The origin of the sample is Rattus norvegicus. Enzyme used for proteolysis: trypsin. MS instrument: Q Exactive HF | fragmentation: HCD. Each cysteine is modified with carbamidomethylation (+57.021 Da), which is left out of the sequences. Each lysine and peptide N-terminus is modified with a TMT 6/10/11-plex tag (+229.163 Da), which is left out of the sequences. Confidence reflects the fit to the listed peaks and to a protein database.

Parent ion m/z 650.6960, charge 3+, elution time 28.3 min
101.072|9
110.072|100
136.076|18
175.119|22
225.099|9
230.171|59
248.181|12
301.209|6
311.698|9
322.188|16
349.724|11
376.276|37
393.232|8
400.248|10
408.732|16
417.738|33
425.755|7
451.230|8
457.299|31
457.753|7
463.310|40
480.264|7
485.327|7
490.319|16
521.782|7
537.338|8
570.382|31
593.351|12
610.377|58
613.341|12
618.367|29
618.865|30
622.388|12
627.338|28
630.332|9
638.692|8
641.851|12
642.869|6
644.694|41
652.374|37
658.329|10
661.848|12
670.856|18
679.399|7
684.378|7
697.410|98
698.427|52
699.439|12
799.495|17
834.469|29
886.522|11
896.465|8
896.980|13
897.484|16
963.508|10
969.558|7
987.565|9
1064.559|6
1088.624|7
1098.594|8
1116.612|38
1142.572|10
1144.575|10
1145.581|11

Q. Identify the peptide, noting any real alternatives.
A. AGVIQTSTEHSFSK (confidence 0.99)

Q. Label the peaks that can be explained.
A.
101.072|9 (Imm-Q)
110.072|100 (Imm-H)
136.076|18 (?)
175.119|22 (?)
225.099|9 (internal HS)
230.171|59 (intact tag)
248.181|12 (?)
301.209|6 (b1)
311.698|9 (?)
322.188|16 (?)
349.724|11 (?)
376.276|37 (y1)
393.232|8 (?)
400.248|10 (?)
408.732|16 (y5-H2O^2)
417.738|33 (y5^2)
425.755|7 (?)
451.230|8 (?)
457.299|31 (b3)
457.753|7 (?)
463.310|40 (y2)
480.264|7 (?)
485.327|7 (?)
490.319|16 (?)
521.782|7 (?)
537.338|8 (?)
570.382|31 (b4)
593.351|12 (y3-NH3)
610.377|58 (y3)
613.341|12 (?)
618.367|29 (?)
618.865|30 (?)
622.388|12 (?)
627.338|28 (b10^2)
630.332|9 (?)
638.692|8 (?)
641.851|12 (?)
642.869|6 (?)
644.694|41 (parent-H2O^3)
652.374|37 (?)
658.329|10 (?)
661.848|12 (b11-H2O^2)
670.856|18 (b11^2)
679.399|7 (y4-H2O)
684.378|7 (?)
697.410|98 (y4)
698.427|52 (?)
699.439|12 (?)
799.495|17 (b6)
834.469|29 (y5)
886.522|11 (b7)
896.465|8 (?)
896.980|13 (?)
897.484|16 (?)
963.508|10 (y6)
969.558|7 (b8-H2O)
987.565|9 (b8)
1064.559|6 (y7)
1088.624|7 (a9)
1098.594|8 (b9-H2O)
1116.612|38 (b9)
1142.572|10 (?)
1144.575|10 (?)
1145.581|11 (?)

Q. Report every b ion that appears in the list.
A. b1, b3, b4, b6, b7, b8, b9, b10 and b11.

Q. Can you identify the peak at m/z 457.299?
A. Peak m/z 457.299 -> b3: the first 3 residues (AGV), charge 1+.

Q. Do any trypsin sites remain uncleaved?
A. None were missed.

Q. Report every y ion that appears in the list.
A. y1, y2, y3, y4, y5, y6 and y7.